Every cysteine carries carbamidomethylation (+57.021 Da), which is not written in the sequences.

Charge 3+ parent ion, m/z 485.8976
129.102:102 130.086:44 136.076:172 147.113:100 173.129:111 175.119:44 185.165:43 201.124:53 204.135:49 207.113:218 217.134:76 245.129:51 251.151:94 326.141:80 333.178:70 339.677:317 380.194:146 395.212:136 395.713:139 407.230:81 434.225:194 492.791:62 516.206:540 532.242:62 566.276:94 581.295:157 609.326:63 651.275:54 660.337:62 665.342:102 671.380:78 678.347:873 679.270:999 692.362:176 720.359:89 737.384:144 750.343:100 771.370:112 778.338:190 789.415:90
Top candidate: DREDYVPFTGEK (firm)
Explained intensity: 65%
Peak identities: 129.102 (y1-H2O), 130.086 (y1-NH3), 136.076 (immonium Y), 147.113 (y1), 217.134 (int PF-CO), 245.129 (int PF), 333.178 (y3), 339.677 (y6 2+), 434.225 (y4), 516.206 (b4), 532.242 (int PFTGE), 581.295 (y5), 651.275 (a5), 660.337 (y6-H2O), 678.347 (y6), 679.270 (b5), 750.343 (a6), 778.338 (b6)
Likely interfering peptide: IHEWVPPSTPYK (3+, m/z 485.26): 251.151 (b2), 380.194 (b3), 407.230 (y3), 566.276 (b4), 665.342 (b5), 692.362 (y6), 789.415 (y7)

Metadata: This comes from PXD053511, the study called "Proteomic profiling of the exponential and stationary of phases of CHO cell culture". Derived from Cricetulus griseus. Experimental condition: strain: CHO-K1GS (non-antibody producing); material: cell pellet; medium: CD FortiCHO with 4 mM L-glutamine; treatment: cycloheximide before harvest; dose: 100 µg/ml for 5 min; time: 96 h (exponential phase). Cleavage enzyme: trypsin. The spectra come from Orbitrap Eclipse, and fragmentation was by HCD.